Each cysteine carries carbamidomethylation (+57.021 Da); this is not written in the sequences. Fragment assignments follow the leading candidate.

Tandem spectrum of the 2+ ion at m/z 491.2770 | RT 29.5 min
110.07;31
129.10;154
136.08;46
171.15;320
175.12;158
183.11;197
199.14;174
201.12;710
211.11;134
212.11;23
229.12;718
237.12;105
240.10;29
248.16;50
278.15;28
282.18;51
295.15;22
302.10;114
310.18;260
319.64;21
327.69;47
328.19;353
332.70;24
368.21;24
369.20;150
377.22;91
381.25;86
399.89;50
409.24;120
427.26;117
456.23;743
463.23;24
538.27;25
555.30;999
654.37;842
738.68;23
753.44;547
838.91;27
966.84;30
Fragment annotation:
m/z 110.07: imm(H)
m/z 171.15: internal VV-CO
m/z 175.12: y_1
m/z 199.14: internal VV
m/z 201.12: a_2
m/z 211.11: b_2-H2O
m/z 229.12: b_2
m/z 278.15: y_5(2+)
m/z 310.18: b_3-H2O
m/z 327.69: y_6(2+)
m/z 328.19: b_3
m/z 369.20: y_3
m/z 377.22: y_7(2+)
m/z 409.24: b_4-H2O
m/z 427.26: b_4
m/z 456.23: y_4
m/z 538.27: y_5-NH3
m/z 555.30: y_5
m/z 654.37: y_6
m/z 753.44: y_7
Candidate: EVVVVSGHR, very strong
Mods: none
Molecular formula: C42H72N14O13
Monoisotopic mass: 980.5403 Da
Error: -0.9 ppm
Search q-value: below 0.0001
Species: Liquorilactobacillus hordei
Order not shown by the fragments: E1-V2, G7-H8

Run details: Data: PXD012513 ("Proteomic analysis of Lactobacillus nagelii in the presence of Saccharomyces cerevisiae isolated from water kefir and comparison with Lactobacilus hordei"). The sample: organism: Liquorilactobacillus hordei; strain: TMW 1.1822; material: whole culture cells; treatment: none (single culture); time: 10 hour; medium: water kefir medium. The peptides result from digestion with trypsin. The mass spectrometer used was Q Exactive HF, with HCD as the fragmentation method.